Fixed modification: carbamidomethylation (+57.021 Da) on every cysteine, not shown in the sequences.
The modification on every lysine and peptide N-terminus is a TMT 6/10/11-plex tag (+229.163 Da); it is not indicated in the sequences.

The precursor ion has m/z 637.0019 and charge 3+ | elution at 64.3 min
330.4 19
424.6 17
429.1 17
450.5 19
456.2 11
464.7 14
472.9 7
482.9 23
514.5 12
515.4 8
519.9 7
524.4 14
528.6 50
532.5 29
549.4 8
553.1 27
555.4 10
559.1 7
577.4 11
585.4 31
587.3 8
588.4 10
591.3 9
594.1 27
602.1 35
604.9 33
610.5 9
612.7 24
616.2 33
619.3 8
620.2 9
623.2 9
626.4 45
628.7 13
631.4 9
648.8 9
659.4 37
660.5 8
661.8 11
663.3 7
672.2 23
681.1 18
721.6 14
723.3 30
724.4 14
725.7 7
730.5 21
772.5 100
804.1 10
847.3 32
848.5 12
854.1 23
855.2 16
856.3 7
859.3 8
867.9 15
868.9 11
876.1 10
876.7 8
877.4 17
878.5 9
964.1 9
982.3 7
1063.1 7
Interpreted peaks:
mz,ion
549.4,y4
723.3,y6
982.3,y8
528.6,b7(2+)
594.1,b8(2+)
681.1,b10(2+)
730.5,b11(2+)
804.1,b12(2+)
867.9,b13(2+)
Likeliest peptide: RENLNAQMSSVFQR
Confidence: firm
Modifications: only the fixed ones
Elemental formula: C77[13C]4H134N25[15N]O25S
Precursor error: +0.0 ppm
Share of listed intensity explained: 16%
Bond coverage: 7 of 13
Residues whose order the peaks leave open: R1-A6

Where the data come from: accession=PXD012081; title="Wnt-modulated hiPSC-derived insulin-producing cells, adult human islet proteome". Sample species: Homo sapiens. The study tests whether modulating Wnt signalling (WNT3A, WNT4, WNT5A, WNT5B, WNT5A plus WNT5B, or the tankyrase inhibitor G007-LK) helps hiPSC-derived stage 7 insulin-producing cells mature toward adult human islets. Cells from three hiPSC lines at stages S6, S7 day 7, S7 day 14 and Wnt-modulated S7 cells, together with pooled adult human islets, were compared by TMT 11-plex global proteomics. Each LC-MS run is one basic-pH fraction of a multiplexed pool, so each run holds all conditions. Conditions of this sample: run type: fraction series; material: hiPSC-derived pancreatic endocrine cells and adult pancreatic islets (mixed in TMT pool); extract: basic pH reversed-phase peptide fraction. Cleaved with trypsin. The instrument was Orbitrap Fusion, and the fragmentation method was CID. The fragment scans are low resolution (about ±0.5 m/z).